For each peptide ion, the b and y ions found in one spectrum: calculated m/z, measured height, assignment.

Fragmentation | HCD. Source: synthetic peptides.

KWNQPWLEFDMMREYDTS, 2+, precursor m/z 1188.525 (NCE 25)
315.182 (6%) b2
429.224 (7%) b3
557.283 (20%) b4
770.332 (5%) y6
840.415 (7%) b6
881.913 (7%) b13^2
901.372 (4%) y7
910.387 (6%) y14^2
946.435 (11%) b14^2
953.499 (8%) b7
1027.966 (13%) b15^2
1032.412 (25%) y8
1082.542 (7%) b8
1085.480 (100%) b16^2
1124.477 (23%) y17^2
1136.004 (27%) b17^2
1147.439 (6%) y9
1229.610 (4%) b9
1294.508 (11%) y10
1344.637 (10%) b10
1423.550 (6%) y11

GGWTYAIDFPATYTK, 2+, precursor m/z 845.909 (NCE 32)
115.050 (2%) b2
147.113 (9%) y1
248.160 (20%) y2
301.130 (37%) b3
402.177 (26%) b4
411.224 (28%) y3
512.271 (28%) y4
565.241 (7%) b5
583.309 (6%) y5
636.278 (14%) b6
645.324 (3%) y11^2
680.361 (100%) y6
749.362 (3%) b7
827.430 (61%) y7
864.389 (1%) b8
942.457 (57%) y8
1055.541 (50%) y9
1126.578 (58%) y10
1289.641 (28%) y11
1390.689 (9%) y12

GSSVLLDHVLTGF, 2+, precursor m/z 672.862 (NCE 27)
166.086 (68%) y1
223.108 (94%) y2
232.093 (5%) b3
324.155 (65%) y3
331.161 (18%) b4
444.245 (10%) b5
644.351 (14%) y12^2
672.356 (68%) b7
673.367 (96%) y6
788.394 (18%) y7
809.415 (14%) b8
901.478 (37%) y8
908.484 (36%) b9
1014.562 (56%) y9
1021.568 (100%) b10
1122.615 (32%) b11
1179.637 (14%) b12

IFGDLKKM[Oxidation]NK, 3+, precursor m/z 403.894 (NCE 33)
147.113 (58%) y1
261.156 (43%) y2
332.694 (20%) y5^2
389.236 (69%) y6^2
408.191 (54%) y3
433.208 (12%) b4
446.750 (17%) y7^2
475.260 (100%) y8^2
536.286 (78%) y4
548.795 (97%) y9^2
664.381 (57%) y5
777.465 (20%) y6
892.492 (11%) y7
949.514 (14%) y8

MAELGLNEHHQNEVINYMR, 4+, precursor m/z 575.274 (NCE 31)
175.119 (31%) y1
203.085 (51%) b2
306.159 (14%) y2
332.127 (34%) b3
348.679 (2%) y5^2
469.223 (30%) y3
501.893 (2%) b13^3
502.233 (7%) b5
566.764 (4%) b10^2
583.266 (100%) y4
630.793 (2%) b11^2
652.314 (14%) y10^2
656.323 (3%) y16^3
687.815 (13%) b12^2
696.350 (92%) y5
699.337 (1%) y17^3
720.844 (12%) y11^2
752.336 (19%) b13^2
785.365 (2%) y12^2
795.418 (21%) y6
801.870 (3%) b14^2
842.386 (9%) y13^2
898.928 (3%) y14^2
924.461 (6%) y7
927.439 (21%) y15^2
983.981 (7%) y16^2
1038.504 (9%) y8
1132.520 (2%) b10

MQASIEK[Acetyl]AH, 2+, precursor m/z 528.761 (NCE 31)
156.077 (20%) y1
227.114 (20%) y2
260.106 (66%) b2
331.143 (20%) b3
397.219 (19%) y3
526.262 (24%) y4
639.346 (14%) y5
726.378 (41%) y6
797.415 (100%) y7
830.408 (2%) b7
925.474 (5%) y8

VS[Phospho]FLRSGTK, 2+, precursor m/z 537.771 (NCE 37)
147.113 (92%) y1
248.160 (17%) y2
267.074 (4%) b2
305.182 (14%) y3
331.203 (6%) y6^2
392.214 (38%) y4
404.737 (19%) y7^2
548.315 (54%) y5
661.399 (100%) y6
808.468 (43%) y7

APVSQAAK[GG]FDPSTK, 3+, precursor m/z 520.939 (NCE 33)
147.113 (5%) y1
169.097 (15%) b2
248.160 (9%) y2
268.166 (4%) b3
335.193 (6%) y3
355.198 (2%) b4
432.245 (100%) y4
434.238 (1%) b8^2
468.743 (7%) y7^2
483.256 (14%) b5
504.261 (3%) y8^2
539.780 (3%) y9^2
547.272 (14%) y5
554.293 (15%) b6
565.285 (1%) b10^2
625.330 (5%) b7
647.325 (9%) y11^2
694.341 (35%) y6
696.859 (4%) y12^2
745.386 (4%) y13^2
936.479 (8%) y7
1007.516 (7%) y8
1078.553 (7%) y9
1293.643 (2%) y11

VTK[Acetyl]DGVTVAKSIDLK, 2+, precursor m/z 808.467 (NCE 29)
147.113 (42%) y1
201.123 (25%) b2
260.197 (100%) y2
371.229 (8%) b3
375.224 (21%) y3
486.256 (33%) b4
488.308 (18%) y4
543.277 (20%) b5
565.843 (7%) y11^2
575.340 (43%) y5
642.346 (19%) b6
703.435 (27%) y6
708.409 (70%) y13^2
735.414 (5%) b14^2
743.393 (8%) b7
758.933 (62%) y14^2
774.472 (50%) y7
842.462 (6%) b8
873.540 (35%) y8
974.588 (100%) y9
1073.656 (14%) y10
1130.678 (73%) y11
1245.705 (69%) y12
1356.737 (35%) b13
1415.810 (14%) y13